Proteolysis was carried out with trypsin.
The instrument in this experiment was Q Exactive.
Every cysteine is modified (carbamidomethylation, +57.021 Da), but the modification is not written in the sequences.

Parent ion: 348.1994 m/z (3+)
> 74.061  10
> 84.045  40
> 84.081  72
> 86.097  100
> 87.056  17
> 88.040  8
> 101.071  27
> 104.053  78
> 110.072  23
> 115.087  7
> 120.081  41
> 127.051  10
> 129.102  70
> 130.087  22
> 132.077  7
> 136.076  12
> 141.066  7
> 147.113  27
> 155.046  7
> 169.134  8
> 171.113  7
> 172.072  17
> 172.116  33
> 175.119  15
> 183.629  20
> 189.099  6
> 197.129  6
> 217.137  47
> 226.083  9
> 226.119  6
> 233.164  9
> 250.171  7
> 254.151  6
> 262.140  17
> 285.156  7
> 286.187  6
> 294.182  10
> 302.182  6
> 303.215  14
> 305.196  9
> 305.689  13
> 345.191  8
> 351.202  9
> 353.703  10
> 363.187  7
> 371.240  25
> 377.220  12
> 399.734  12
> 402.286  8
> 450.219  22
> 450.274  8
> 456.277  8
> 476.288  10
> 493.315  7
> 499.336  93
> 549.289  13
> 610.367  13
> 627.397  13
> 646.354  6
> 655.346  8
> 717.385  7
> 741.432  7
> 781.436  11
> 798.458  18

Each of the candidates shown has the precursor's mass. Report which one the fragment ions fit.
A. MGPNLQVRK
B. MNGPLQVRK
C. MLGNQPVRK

Answer: C

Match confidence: 0.99
Assigned peaks: y1^2 74.061; Q-NH3 immonium 84.045; K-NH3 immonium 84.081; L/I immonium 86.097; N immonium 87.056; Q immonium 101.071; M immonium 104.053; y1-H2O 129.102; y1-NH3 130.087; y1 147.113; int PV-CO 169.134; int LG 171.113; int GN 172.072; int PV 197.129; a2 217.137; int QP 226.119; y4^2 250.171; int LGN 285.156; y2-NH3 286.187; y2 303.215; y5-NH3^2 305.689; y7^2 399.734; y3 402.286; y8^2 456.277; y4 499.336; y5-NH3 610.367; y5 627.397; y6 741.432; y7-NH3 781.436; y7 798.458